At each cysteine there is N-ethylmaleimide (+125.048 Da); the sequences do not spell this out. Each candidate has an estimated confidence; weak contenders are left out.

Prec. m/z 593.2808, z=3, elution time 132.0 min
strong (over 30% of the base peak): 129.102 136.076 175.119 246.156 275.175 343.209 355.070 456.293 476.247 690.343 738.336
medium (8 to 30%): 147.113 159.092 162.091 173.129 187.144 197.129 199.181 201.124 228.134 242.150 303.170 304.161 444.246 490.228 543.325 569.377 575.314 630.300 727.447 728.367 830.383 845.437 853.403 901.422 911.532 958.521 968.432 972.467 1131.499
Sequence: (+26)-YLSEKYDYDVTEAR - 85%
Mass error: -0.0 ppm
Matched intensity: 48%
Bond coverage: 10 of 13
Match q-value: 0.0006
Protein: Eukaryotic translation elongation factor 2 (eEF2, P13060)
Position in protein: 620-633
Organism: Drosophila melanogaster
Precursor neutral mass: 1776.821 Da
Order not shown by the fragments: Y1-L2, S3-E4, T11-E12
Explained peaks:
y1+ +R 175.119
y2+ +A 246.156
y4+ +TE 476.247
y5+ +V 575.314
y6+ +D 690.343
y7+ +Y 853.403
y8+ +D 968.432
y9+ +Y 1131.499
y10++ +K 630.300
y12++ +SE 738.336
b2+ +(+26)-YL 303.170
a1+ 162.091
a2+ 275.175
internal LS-CO 173.129
internal LS 201.124
imm(Y) 136.076

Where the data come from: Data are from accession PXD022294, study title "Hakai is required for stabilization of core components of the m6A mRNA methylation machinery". The sample was prepared from Drosophila melanogaster. Sample details: strain: S2R+; material: cells; genotype: control knockdown (lacZ dsRNA). Peptides were produced with trypsin as the protease. The instrument in this experiment was Q Exactive Plus; ions were fragmented by HCD.